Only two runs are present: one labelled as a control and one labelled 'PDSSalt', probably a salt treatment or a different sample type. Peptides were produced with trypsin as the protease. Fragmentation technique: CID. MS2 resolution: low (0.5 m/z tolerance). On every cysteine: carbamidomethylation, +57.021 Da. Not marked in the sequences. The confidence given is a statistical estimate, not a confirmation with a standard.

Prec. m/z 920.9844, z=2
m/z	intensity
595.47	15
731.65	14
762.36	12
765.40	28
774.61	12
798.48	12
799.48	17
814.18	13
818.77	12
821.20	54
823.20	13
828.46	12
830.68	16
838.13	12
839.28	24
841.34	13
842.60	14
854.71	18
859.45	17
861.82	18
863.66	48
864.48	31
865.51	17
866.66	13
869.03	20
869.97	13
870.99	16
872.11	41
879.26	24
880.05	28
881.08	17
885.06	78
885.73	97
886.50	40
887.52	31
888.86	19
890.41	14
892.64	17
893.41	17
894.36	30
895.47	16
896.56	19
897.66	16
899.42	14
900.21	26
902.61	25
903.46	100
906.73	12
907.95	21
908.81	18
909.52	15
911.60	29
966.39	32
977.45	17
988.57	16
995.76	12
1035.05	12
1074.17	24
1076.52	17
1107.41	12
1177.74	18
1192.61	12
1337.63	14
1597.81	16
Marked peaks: 595.47 = y(5); 765.40 = y(7) +GL; 1177.74 = y(11); 1337.63 = y(12) +C; 1597.81 = y(14) +PY; 799.48 = y(14) 2+; 863.66 = y(15) 2+ +K; 1076.52 = b(9); 977.45 = b(8) or y(9)
Peptide call: DKPYCSLLVGLVSAYR
ID confidence: 90%
Modifications: only the fixed ones
Molecular formula: C83H133N21O24S
Calculated mass: 1839.9553 Da
Precursor error: -0.6 ppm
Intensity explained: 13%
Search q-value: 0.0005
Measured neutral mass: 1839.954 Da